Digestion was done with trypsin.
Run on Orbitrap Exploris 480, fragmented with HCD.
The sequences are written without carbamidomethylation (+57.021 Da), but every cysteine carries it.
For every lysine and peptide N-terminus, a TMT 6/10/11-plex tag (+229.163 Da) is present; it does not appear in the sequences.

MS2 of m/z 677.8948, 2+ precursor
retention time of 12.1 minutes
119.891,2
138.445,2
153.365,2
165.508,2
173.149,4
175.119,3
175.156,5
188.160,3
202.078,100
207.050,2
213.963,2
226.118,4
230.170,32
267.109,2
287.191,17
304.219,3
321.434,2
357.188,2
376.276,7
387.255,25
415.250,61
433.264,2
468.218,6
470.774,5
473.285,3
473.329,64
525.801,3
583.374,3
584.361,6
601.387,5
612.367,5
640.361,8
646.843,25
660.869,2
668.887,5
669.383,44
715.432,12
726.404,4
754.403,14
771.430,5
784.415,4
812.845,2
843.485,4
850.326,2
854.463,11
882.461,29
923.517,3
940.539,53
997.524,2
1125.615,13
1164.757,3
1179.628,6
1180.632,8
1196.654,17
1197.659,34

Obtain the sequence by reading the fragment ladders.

The neutral mass of the precursor (m/z 677.8948, 2+) is 1353.775 Da.

y-ion ladder, read starting at the C-terminus, from H2O plus a proton (19.018):
y1 376.276: +357.258 = K(+229.16)
y2 473.329: +97.053 = P
y3 601.387: +128.058 = Q
y4 715.432: +114.045 = N
y5 843.485: +128.053 = Q
y6 940.539: +97.054 = P
How far from the last y ion to MH+? 414.24 = possibly A + N, or G + Q, after taking off the terminal +229.16

Here is the b series, read from the N-terminus and starting from a proton (1.007):
b1 287.191: +286.184 = G with the terminal +229.16
b2 415.250: +128.059 = Q
b4 640.361: +225.111 = possibly P + Q
b5 754.403: +114.042 = N
b6 882.461: +128.058 = Q
(MH+ - H2O) less the final b ion: 454.31 = possibly K(+229.16) + P

The matched peptide is GQPQNQPK, calculated mass 1353.777 Da.

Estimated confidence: near certain
Annotated peaks:
| m/z | ion |
|---|---|
| 226.118 | int QP |
| 230.170 | whole tag |
| 287.191 | b(1) |
| 376.276 | y(1) |
| 387.255 | a(2) |
| 415.250 | b(2) |
| 468.218 | int QPQN |
| 470.774 | y(6)++ |
| 473.329 | y(2) |
| 583.374 | y(3)-H2O |
| 584.361 | y(3)-NH3 |
| 601.387 | y(3) |
| 612.367 | a(4) |
| 640.361 | b(4) |
| 668.887 | precursor-H2O++ |
| 669.383 | precursor-NH3++ |
| 715.432 | y(4) |
| 726.404 | a(5) |
| 754.403 | b(5) |
| 843.485 | y(5) |
| 854.463 | a(6) |
| 882.461 | b(6) |
| 923.517 | y(6)-NH3 |
| 940.539 | y(6) |